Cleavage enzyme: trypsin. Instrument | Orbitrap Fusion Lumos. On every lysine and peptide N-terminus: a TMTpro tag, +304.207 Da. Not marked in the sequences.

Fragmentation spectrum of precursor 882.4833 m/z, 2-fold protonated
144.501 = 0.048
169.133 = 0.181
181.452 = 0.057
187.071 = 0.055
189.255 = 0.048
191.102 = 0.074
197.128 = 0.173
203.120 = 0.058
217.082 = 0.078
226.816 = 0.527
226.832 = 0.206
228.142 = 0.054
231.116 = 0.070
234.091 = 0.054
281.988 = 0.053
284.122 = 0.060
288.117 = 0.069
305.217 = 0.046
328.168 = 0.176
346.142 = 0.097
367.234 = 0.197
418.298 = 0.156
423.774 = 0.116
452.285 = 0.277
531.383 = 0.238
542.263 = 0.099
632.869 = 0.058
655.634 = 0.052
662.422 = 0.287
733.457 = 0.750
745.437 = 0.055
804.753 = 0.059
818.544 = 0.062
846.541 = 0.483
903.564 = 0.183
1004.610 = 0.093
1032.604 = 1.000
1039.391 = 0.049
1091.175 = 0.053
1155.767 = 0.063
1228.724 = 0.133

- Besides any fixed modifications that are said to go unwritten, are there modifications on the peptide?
  Nope.

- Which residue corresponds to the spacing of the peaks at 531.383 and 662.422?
  Measured gap 131.039 versus residue mass 131.040: a match to methionine (M).

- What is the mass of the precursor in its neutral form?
  In daltons, 1762.952, from (m/z − 1.00728) × 2.

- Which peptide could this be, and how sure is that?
  LLMAIGEPVMVDTA
Reliability: 99%

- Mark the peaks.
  {"internal PV-CO": 169.133, "internal GE": 187.071, "y2": 191.102, "internal PV": 197.128, "internal VM-CO": 203.120, "internal DT": 217.082, "internal VM": 231.116, "internal GEP": 284.122, "y3-H2O": 288.117, "internal PVM": 328.168, "internal MVD": 346.142, "b1": 418.298, "b2": 531.383, "internal PVMVD": 542.263, "b3": 662.422, "b4": 733.457, "a5": 818.544, "b5": 846.541, "b6": 903.564, "a7": 1004.610, "b7": 1032.604, "b9": 1228.724}

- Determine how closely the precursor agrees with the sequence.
  A theoretical m/z of 882.4840 puts the error at -0.7 ppm.